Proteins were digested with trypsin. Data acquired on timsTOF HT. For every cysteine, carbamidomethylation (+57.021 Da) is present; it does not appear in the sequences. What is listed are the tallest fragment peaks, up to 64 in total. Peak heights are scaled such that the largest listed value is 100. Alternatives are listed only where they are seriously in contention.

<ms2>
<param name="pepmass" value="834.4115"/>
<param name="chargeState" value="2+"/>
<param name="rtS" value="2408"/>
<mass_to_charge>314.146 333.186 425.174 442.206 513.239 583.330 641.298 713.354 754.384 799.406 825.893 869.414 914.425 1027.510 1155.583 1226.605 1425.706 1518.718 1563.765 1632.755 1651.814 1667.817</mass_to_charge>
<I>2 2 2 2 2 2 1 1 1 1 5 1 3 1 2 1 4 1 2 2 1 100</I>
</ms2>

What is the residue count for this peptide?
Residues: 15.

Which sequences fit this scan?
NQAQAQLDESLHGTR
Estimated probability: 99%
Also possible: none in contention

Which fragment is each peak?
* 1667.817 = prec
* 825.893 = prec-NH3²⁺
* 1425.706 = y13
* 914.425 = y8
* 1155.583 = y10
* 513.239 = b5
* 333.186 = y3
* 442.206 = b4
* 314.146 = b3
* 583.330 = y5
* 425.174 = b4-NH3
* 713.354 = y13²⁺
* 799.406 = y7
* 641.298 = b6
* 1226.605 = y11
* 1027.510 = y9
* 869.414 = b8
* 754.384 = b7

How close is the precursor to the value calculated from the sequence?
The m/z calculates to 834.4084, so the error is +3.7 ppm.